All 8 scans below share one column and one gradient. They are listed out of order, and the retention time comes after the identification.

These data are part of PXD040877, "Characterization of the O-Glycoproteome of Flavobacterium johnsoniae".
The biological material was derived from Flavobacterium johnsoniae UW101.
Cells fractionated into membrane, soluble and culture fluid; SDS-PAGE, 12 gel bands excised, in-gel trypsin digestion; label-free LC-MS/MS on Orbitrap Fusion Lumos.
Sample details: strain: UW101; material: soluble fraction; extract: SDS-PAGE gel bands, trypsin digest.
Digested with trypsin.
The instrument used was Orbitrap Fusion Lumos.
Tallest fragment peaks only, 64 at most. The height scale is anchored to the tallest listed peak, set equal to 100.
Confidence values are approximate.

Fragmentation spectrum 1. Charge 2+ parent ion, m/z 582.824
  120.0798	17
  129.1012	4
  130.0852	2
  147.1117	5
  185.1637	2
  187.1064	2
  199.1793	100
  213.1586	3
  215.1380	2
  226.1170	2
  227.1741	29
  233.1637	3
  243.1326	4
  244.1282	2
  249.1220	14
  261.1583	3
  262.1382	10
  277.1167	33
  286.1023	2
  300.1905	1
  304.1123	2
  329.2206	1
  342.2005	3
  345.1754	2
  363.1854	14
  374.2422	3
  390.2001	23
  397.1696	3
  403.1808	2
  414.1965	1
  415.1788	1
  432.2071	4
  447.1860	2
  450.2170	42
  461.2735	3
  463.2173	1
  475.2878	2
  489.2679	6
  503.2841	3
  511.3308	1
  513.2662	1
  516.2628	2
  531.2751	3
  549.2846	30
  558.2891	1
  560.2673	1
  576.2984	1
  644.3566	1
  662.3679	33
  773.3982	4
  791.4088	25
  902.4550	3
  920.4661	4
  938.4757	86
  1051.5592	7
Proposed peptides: {"LIFEIVSTDK": 0.99}
Ions assigned:
  120.0798	17 immonium F
  129.1012	4 y1-H2O
  130.0852	2 y1-NH3
  147.1117	5 y1
  185.1637	2 int. IV-CO
  187.1064	2 int. VS
  199.1793	100 a2
  213.1586	3 int. IV
  215.1380	2 int. EI-CO
  226.1170	2 n/a
  227.1741	29 b2
  233.1637	3 int. IF-CO
  243.1326	4 int. EI
  244.1282	2 y2-H2O
  249.1220	14 int. FE-CO
  261.1583	3 int. IF
  262.1382	10 y2
  277.1167	33 int. FE
  286.1023	2 int. STD-H2O
  300.1905	1 int. IVS
  304.1123	2 int. STD
  329.2206	1 n/a
  342.2005	3 int. EIV
  345.1754	2 y3-H2O
  363.1854	14 y3
  374.2422	3 b3
  390.2001	23 int. IFE
  397.1696	3 n/a
  403.1808	2 int. VSTD
  414.1965	1 n/a
  415.1788	1 n/a
  432.2071	4 y4-H2O
  447.1860	2 n/a
  450.2170	42 y4
  461.2735	3 n/a
  463.2173	1 n/a
  475.2878	2 a4
  489.2679	6 int. FEIV
  503.2841	3 b4
  511.3308	1 n/a
  513.2662	1 n/a
  516.2628	2 n/a
  531.2751	3 y5-H2O
  549.2846	30 y5
  558.2891	1 n/a
  560.2673	1 n/a
  576.2984	1 n/a
  644.3566	1 y6-H2O
  662.3679	33 y6
  773.3982	4 y7-H2O
  791.4088	25 y7
  902.4550	3 n/a
  920.4661	4 y8-H2O
  938.4757	86 y8
  1051.5592	7 y9
Elution time: 37.9 minutes

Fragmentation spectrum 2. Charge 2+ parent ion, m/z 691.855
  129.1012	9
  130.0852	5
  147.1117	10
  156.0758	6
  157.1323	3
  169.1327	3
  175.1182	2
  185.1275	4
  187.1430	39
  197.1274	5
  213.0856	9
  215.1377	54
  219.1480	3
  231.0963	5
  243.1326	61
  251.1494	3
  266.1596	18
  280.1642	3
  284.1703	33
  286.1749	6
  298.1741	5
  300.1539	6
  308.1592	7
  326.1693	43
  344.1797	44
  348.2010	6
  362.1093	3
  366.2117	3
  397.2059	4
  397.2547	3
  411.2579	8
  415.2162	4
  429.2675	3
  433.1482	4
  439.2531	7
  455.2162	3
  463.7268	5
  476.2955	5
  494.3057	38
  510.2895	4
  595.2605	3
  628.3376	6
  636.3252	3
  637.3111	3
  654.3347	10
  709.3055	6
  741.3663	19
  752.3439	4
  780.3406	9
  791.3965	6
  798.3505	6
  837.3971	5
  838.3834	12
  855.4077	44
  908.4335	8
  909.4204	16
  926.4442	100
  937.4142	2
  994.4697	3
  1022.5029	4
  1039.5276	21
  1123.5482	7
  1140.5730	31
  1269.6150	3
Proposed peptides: {"LETIANSC[Carbamidomethyl]PIHK": 0.99}
Ions assigned:
  129.1012	9 y1-H2O
  130.0852	5 y1-NH3
  147.1117	10 y1
  156.0758	6 n/a
  157.1323	3 int. IA-CO
  169.1327	3 n/a
  175.1182	2 n/a
  185.1275	4 int. IA
  187.1430	39 n/a
  197.1274	5 n/a
  213.0856	9 int. ET-H2O
  215.1377	54 a2
  219.1480	3 n/a
  231.0963	5 int. ET
  243.1326	61 b2
  251.1494	3 int. IH
  266.1596	18 y2-H2O
  280.1642	3 n/a
  284.1703	33 y2
  286.1749	6 int. TIA
  298.1741	5 n/a
  300.1539	6 n/a
  308.1592	7 n/a
  326.1693	43 b3-H2O
  344.1797	44 b3
  348.2010	6 int. PIH
  362.1093	3 int. NSC[Carbamidomethyl]
  366.2117	3 n/a
  397.2059	4 n/a
  397.2547	3 y3
  411.2579	8 n/a
  415.2162	4 int. ETIA
  429.2675	3 n/a
  433.1482	4 int. ANSC[Carbamidomethyl]
  439.2531	7 b4-H2O
  455.2162	3 y8-NH3^2
  463.7268	5 y8^2
  476.2955	5 y4-H2O
  494.3057	38 y4
  510.2895	4 b5-H2O
  595.2605	3 n/a
  628.3376	6 n/a
  636.3252	3 n/a
  637.3111	3 y5-NH3
  654.3347	10 y5
  709.3055	6 n/a
  741.3663	19 y6
  752.3439	4 n/a
  780.3406	9 n/a
  791.3965	6 n/a
  798.3505	6 n/a
  837.3971	5 y7-H2O
  838.3834	12 y7-NH3
  855.4077	44 y7
  908.4335	8 y8-H2O
  909.4204	16 y8-NH3
  926.4442	100 y8
  937.4142	2 n/a
  994.4697	3 n/a
  1022.5029	4 y9-NH3
  1039.5276	21 y9
  1123.5482	7 y10-NH3
  1140.5730	31 y10
  1269.6150	3 y11
Elution time: 24.4 minutes

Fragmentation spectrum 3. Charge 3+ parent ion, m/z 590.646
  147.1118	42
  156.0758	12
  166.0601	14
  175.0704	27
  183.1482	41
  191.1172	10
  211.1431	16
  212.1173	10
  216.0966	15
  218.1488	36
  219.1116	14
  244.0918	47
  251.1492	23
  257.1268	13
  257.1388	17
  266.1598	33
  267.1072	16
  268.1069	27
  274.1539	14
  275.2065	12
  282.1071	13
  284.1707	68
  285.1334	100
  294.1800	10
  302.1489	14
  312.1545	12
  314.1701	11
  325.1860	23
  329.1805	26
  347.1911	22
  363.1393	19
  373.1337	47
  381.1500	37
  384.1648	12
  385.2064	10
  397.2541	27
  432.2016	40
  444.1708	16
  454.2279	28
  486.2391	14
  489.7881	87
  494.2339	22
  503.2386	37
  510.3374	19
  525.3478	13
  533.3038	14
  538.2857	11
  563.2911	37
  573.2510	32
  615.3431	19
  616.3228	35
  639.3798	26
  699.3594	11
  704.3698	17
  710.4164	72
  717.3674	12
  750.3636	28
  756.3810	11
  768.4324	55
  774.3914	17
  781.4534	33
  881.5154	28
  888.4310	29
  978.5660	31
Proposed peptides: {"FHFAITGNTAAEIIHK": 0.99}
Ions assigned:
  147.1118	42 y1
  156.0758	12 n/a
  166.0601	14 n/a
  175.0704	27 n/a
  183.1482	41 n/a
  191.1172	10 n/a
  211.1431	16 n/a
  212.1173	10 n/a
  216.0966	15 n/a
  218.1488	36 n/a
  219.1116	14 n/a
  244.0918	47 n/a
  251.1492	23 n/a
  257.1268	13 n/a
  257.1388	17 a2
  266.1598	33 y2-H2O
  267.1072	16 n/a
  268.1069	27 n/a
  274.1539	14 n/a
  275.2065	12 n/a
  282.1071	13 n/a
  284.1707	68 y2
  285.1334	100 b2
  294.1800	10 n/a
  302.1489	14 n/a
  312.1545	12 n/a
  314.1701	11 int. AEI
  325.1860	23 n/a
  329.1805	26 n/a
  347.1911	22 n/a
  363.1393	19 n/a
  373.1337	47 n/a
  381.1500	37 n/a
  384.1648	12 n/a
  385.2064	10 int. AAEI
  397.2541	27 y3
  432.2016	40 b3
  444.1708	16 n/a
  454.2279	28 n/a
  486.2391	14 b9-H2O^2
  489.7881	87 n/a
  494.2339	22 n/a
  503.2386	37 b4
  510.3374	19 y4
  525.3478	13 n/a
  533.3038	14 n/a
  538.2857	11 n/a
  563.2911	37 n/a
  573.2510	32 n/a
  615.3431	19 n/a
  616.3228	35 b5
  639.3798	26 y5
  699.3594	11 b6-H2O
  704.3698	17 n/a
  710.4164	72 y6
  717.3674	12 b6
  750.3636	28 n/a
  756.3810	11 b7-H2O
  768.4324	55 n/a
  774.3914	17 b7
  781.4534	33 y7
  881.5154	28 n/a
  888.4310	29 b8
  978.5660	31 n/a
Elution time: 32.0 minutes

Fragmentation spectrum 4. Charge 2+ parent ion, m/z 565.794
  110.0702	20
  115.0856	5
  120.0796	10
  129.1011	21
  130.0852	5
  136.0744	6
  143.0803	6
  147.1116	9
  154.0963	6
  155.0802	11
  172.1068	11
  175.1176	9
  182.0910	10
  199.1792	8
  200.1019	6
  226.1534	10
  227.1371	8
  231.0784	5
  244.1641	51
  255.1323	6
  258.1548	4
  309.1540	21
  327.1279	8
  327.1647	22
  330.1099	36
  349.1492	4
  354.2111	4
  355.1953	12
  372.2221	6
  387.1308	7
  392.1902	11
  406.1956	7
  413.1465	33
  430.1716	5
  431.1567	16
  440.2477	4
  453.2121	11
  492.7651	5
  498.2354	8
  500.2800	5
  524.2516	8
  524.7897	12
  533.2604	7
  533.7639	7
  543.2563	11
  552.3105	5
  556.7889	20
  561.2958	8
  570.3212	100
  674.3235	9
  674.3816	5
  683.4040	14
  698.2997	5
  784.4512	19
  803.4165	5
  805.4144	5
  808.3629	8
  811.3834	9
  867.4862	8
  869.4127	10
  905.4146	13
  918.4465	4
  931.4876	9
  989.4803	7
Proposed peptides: {"QAM[Oxidation]TLPTQPK": 0.99}
Ions assigned:
  110.0702	20 n/a
  115.0856	5 n/a
  120.0796	10 n/a
  129.1011	21 y1-H2O
  130.0852	5 y1-NH3
  136.0744	6 n/a
  143.0803	6 n/a
  147.1116	9 y1
  154.0963	6 n/a
  155.0802	11 n/a
  172.1068	11 a2
  175.1176	9 n/a
  182.0910	10 b2-H2O
  199.1792	8 n/a
  200.1019	6 b2
  226.1534	10 y2-H2O
  227.1371	8 y2-NH3
  231.0784	5 n/a
  244.1641	51 y2
  255.1323	6 n/a
  258.1548	4 n/a
  309.1540	21 int. PTQ-H2O
  327.1279	8 n/a
  327.1647	22 int. PTQ
  330.1099	36 b3-NH3
  349.1492	4 n/a
  354.2111	4 y3-H2O
  355.1953	12 y3-NH3
  372.2221	6 y3
  387.1308	7 n/a
  392.1902	11 n/a
  406.1956	7 n/a
  413.1465	33 n/a
  430.1716	5 b4-H2O
  431.1567	16 b4-NH3
  440.2477	4 int. LPTQ
  453.2121	11 n/a
  492.7651	5 y9-H2O^2
  498.2354	8 n/a
  500.2800	5 n/a
  524.2516	8 n/a
  524.7897	12 n/a
  533.2604	7 n/a
  533.7639	7 n/a
  543.2563	11 b5-H2O
  552.3105	5 y5-H2O
  556.7889	20 precursor-H2O^2
  561.2958	8 n/a
  570.3212	100 y5
  674.3235	9 n/a
  674.3816	5 n/a
  683.4040	14 y6
  698.2997	5 n/a
  784.4512	19 y7
  803.4165	5 n/a
  805.4144	5 n/a
  808.3629	8 n/a
  811.3834	9 n/a
  867.4862	8 y8-CH4SO
  869.4127	10 b8-H2O
  905.4146	13 n/a
  918.4465	4 n/a
  931.4876	9 y8
  989.4803	7 n/a
Elution time: 26.4 minutes

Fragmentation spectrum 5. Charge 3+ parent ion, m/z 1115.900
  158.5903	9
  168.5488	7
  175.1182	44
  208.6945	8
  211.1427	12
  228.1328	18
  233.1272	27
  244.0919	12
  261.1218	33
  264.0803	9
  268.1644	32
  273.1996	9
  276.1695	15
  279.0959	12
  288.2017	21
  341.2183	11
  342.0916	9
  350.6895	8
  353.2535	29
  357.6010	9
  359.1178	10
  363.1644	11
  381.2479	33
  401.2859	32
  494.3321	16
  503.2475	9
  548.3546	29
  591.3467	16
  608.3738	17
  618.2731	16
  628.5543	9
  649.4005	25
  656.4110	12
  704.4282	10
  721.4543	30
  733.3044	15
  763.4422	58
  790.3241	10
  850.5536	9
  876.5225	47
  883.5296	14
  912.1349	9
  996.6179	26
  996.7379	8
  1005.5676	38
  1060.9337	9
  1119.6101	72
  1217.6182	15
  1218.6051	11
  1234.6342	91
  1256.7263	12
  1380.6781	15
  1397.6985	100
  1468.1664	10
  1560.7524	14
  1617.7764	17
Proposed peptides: {"FKPLGILNLPYLEDDGYYDNELNTFLIR": 0.99}
Ions assigned:
  158.5903	9 n/a
  168.5488	7 n/a
  175.1182	44 y1
  208.6945	8 n/a
  211.1427	12 int. PL
  228.1328	18 int. LN
  233.1272	27 int. PY-CO
  244.0919	12 int. NE
  261.1218	33 int. PY
  264.0803	9 n/a
  268.1644	32 int. PLG
  273.1996	9 n/a
  276.1695	15 b2
  279.0959	12 int. YD
  288.2017	21 y2
  341.2183	11 int. ILN
  342.0916	9 n/a
  350.6895	8 n/a
  353.2535	29 n/a
  357.6010	9 n/a
  359.1178	10 int. DNE
  363.1644	11 int. NTF
  381.2479	33 int. PLGI
  401.2859	32 y3
  494.3321	16 int. PLGIL
  503.2475	9 int. PYLE
  548.3546	29 y4
  591.3467	16 n/a
  608.3738	17 int. PLGILN
  618.2731	16 int. PYLED
  628.5543	9 n/a
  649.4005	25 y5
  656.4110	12 b6
  704.4282	10 n/a
  721.4543	30 n/a
  733.3044	15 int. PYLEDD
  763.4422	58 y6
  790.3241	10 n/a
  850.5536	9 n/a
  876.5225	47 y7
  883.5296	14 b8
  912.1349	9 n/a
  996.6179	26 b9
  996.7379	8 n/a
  1005.5676	38 y8
  1060.9337	9 n/a
  1119.6101	72 y9
  1217.6182	15 y10-NH3
  1218.6051	11 n/a
  1234.6342	91 y10
  1256.7263	12 b11
  1380.6781	15 y11-NH3
  1397.6985	100 y11
  1468.1664	10 n/a
  1560.7524	14 y12
  1617.7764	17 y13
Elution time: 49.7 minutes

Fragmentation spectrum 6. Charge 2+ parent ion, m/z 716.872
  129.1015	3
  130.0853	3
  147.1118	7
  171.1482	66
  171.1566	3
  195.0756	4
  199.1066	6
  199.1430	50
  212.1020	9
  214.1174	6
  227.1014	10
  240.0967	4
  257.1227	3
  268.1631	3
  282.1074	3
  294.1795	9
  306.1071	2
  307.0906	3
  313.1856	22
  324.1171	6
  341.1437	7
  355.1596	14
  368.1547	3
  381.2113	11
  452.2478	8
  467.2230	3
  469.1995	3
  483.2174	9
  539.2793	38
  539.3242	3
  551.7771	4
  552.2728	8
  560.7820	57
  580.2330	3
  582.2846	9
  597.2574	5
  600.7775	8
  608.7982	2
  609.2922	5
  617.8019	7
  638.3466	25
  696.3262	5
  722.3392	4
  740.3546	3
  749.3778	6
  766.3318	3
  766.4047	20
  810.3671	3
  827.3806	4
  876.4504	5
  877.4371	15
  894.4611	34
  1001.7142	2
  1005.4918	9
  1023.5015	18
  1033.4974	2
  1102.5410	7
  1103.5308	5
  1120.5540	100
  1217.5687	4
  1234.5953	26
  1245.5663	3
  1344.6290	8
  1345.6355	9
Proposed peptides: {"VVNPEQQVSASFK": 0.99}
Ions assigned:
  129.1015	3 y1-H2O
  130.0853	3 y1-NH3
  147.1118	7 y1
  171.1482	66 a2
  171.1566	3 n/a
  195.0756	4 n/a
  199.1066	6 int. PE-CO
  199.1430	50 b2
  212.1020	9 int. NP
  214.1174	6 int. VN
  227.1014	10 int. PE
  240.0967	4 n/a
  257.1227	3 int. QQ
  268.1631	3 n/a
  282.1074	3 n/a
  294.1795	9 y2
  306.1071	2 n/a
  307.0906	3 n/a
  313.1856	22 b3
  324.1171	6 n/a
  341.1437	7 int. NPE
  355.1596	14 int. PEQ
  368.1547	3 n/a
  381.2113	11 y3
  452.2478	8 y4
  467.2230	3 n/a
  469.1995	3 int. NPEQ
  483.2174	9 int. PEQQ
  539.2793	38 b5
  539.3242	3 n/a
  551.7771	4 y10-H2O^2
  552.2728	8 y10-NH3^2
  560.7820	57 y10^2
  580.2330	3 n/a
  582.2846	9 int. PEQQV
  597.2574	5 n/a
  600.7775	8 n/a
  608.7982	2 y11-H2O^2
  609.2922	5 y11-NH3^2
  617.8019	7 y11^2
  638.3466	25 y6
  696.3262	5 n/a
  722.3392	4 n/a
  740.3546	3 n/a
  749.3778	6 y7-NH3
  766.3318	3 n/a
  766.4047	20 y7
  810.3671	3 n/a
  827.3806	4 n/a
  876.4504	5 b8-H2O
  877.4371	15 b8-NH3
  894.4611	34 b8
  1001.7142	2 n/a
  1005.4918	9 y9-H2O
  1023.5015	18 y9
  1033.4974	2 n/a
  1102.5410	7 y10-H2O
  1103.5308	5 y10-NH3
  1120.5540	100 y10
  1217.5687	4 y11-NH3
  1234.5953	26 y11
  1245.5663	3 n/a
  1344.6290	8 n/a
  1345.6355	9 n/a
Elution time: 29.6 minutes

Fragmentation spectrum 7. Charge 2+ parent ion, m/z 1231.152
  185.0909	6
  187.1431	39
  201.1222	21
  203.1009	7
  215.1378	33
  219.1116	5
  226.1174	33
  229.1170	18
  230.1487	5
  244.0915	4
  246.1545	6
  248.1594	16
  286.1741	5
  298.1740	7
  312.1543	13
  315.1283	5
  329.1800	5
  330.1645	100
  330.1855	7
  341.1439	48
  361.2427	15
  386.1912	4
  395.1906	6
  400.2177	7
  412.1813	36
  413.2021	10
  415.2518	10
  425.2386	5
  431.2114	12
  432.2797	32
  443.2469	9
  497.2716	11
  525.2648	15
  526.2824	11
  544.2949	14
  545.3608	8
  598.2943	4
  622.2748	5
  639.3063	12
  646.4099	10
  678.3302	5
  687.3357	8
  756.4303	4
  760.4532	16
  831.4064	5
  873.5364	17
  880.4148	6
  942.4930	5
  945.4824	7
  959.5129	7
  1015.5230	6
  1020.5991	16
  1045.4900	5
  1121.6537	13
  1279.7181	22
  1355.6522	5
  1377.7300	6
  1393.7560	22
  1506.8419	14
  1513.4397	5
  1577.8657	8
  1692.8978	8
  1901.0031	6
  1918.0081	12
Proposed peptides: {"TLDITPQDALNGTTFLNTIALTK": 0.99}
Ions assigned:
  185.0909	6 int. TT-H2O
  187.1431	39 a2
  201.1222	21 int. LD-CO
  203.1009	7 int. TT
  215.1378	33 b2
  219.1116	5 n/a
  226.1174	33 int. PQ
  229.1170	18 int. LD
  230.1487	5 y2-H2O
  244.0915	4 int. QD
  246.1545	6 n/a
  248.1594	16 y2
  286.1741	5 int. TIA
  298.1740	7 n/a
  312.1543	13 b3-H2O
  315.1283	5 int. QDA
  329.1800	5 int. LNT
  330.1645	100 b3
  330.1855	7 n/a
  341.1439	48 int. PQD
  361.2427	15 y3
  386.1912	4 n/a
  395.1906	6 n/a
  400.2177	7 int. NTIA
  412.1813	36 int. PQDA
  413.2021	10 n/a
  415.2518	10 y4-NH3
  425.2386	5 b4-H2O
  431.2114	12 n/a
  432.2797	32 y4
  443.2469	9 b4
  497.2716	11 n/a
  525.2648	15 int. PQDAL
  526.2824	11 b5-H2O
  544.2949	14 b5
  545.3608	8 y5
  598.2943	4 n/a
  622.2748	5 n/a
  639.3063	12 int. PQDALN
  646.4099	10 y6
  678.3302	5 n/a
  687.3357	8 n/a
  756.4303	4 n/a
  760.4532	16 y7
  831.4064	5 n/a
  873.5364	17 y8
  880.4148	6 n/a
  942.4930	5 n/a
  945.4824	7 n/a
  959.5129	7 y18^2
  1015.5230	6 n/a
  1020.5991	16 y9
  1045.4900	5 n/a
  1121.6537	13 y10
  1279.7181	22 y12
  1355.6522	5 n/a
  1377.7300	6 n/a
  1393.7560	22 y13
  1506.8419	14 y14
  1513.4397	5 n/a
  1577.8657	8 n/a
  1692.8978	8 y16
  1901.0031	6 y18-NH3
  1918.0081	12 y18
Elution time: 47.9 minutes

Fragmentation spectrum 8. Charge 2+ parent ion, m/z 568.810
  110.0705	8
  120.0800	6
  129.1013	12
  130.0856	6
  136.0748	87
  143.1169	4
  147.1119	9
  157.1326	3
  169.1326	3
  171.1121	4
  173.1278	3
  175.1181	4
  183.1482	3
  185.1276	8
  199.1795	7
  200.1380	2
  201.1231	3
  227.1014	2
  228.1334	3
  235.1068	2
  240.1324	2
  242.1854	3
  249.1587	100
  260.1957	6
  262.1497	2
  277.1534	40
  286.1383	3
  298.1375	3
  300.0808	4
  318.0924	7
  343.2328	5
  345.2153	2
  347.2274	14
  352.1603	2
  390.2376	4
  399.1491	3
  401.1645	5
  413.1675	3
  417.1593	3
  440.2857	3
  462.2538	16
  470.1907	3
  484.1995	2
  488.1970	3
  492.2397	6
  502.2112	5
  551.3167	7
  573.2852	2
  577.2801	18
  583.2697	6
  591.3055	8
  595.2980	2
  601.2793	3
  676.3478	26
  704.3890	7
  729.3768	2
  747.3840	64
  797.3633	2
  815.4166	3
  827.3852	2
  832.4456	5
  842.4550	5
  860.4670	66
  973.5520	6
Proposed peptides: {"YLIAVDDSLK": 0.99}
Ions assigned:
  110.0705	8 n/a
  120.0800	6 n/a
  129.1013	12 y1-H2O
  130.0856	6 y1-NH3
  136.0748	87 immonium Y
  143.1169	4 int. AV-CO
  147.1119	9 y1
  157.1326	3 int. IA-CO
  169.1326	3 n/a
  171.1121	4 int. AV
  173.1278	3 int. SL-CO
  175.1181	4 n/a
  183.1482	3 n/a
  185.1276	8 int. IA
  199.1795	7 n/a
  200.1380	2 n/a
  201.1231	3 int. SL
  227.1014	2 n/a
  228.1334	3 n/a
  235.1068	2 n/a
  240.1324	2 n/a
  242.1854	3 y2-H2O
  249.1587	100 a2
  260.1957	6 y2
  262.1497	2 n/a
  277.1534	40 b2
  286.1383	3 int. AVD
  298.1375	3 n/a
  300.0808	4 int. DDS-H2O
  318.0924	7 int. DDS
  343.2328	5 n/a
  345.2153	2 n/a
  347.2274	14 y3
  352.1603	2 n/a
  390.2376	4 b3
  399.1491	3 n/a
  401.1645	5 int. AVDD
  413.1675	3 n/a
  417.1593	3 int. VDDS
  440.2857	3 n/a
  462.2538	16 y4
  470.1907	3 n/a
  484.1995	2 n/a
  488.1970	3 n/a
  492.2397	6 n/a
  502.2112	5 n/a
  551.3167	7 n/a
  573.2852	2 n/a
  577.2801	18 y5
  583.2697	6 n/a
  591.3055	8 n/a
  595.2980	2 n/a
  601.2793	3 n/a
  676.3478	26 y6
  704.3890	7 n/a
  729.3768	2 y7-H2O
  747.3840	64 y7
  797.3633	2 n/a
  815.4166	3 n/a
  827.3852	2 n/a
  832.4456	5 n/a
  842.4550	5 y8-H2O
  860.4670	66 y8
  973.5520	6 y9
Elution time: 34.6 minutes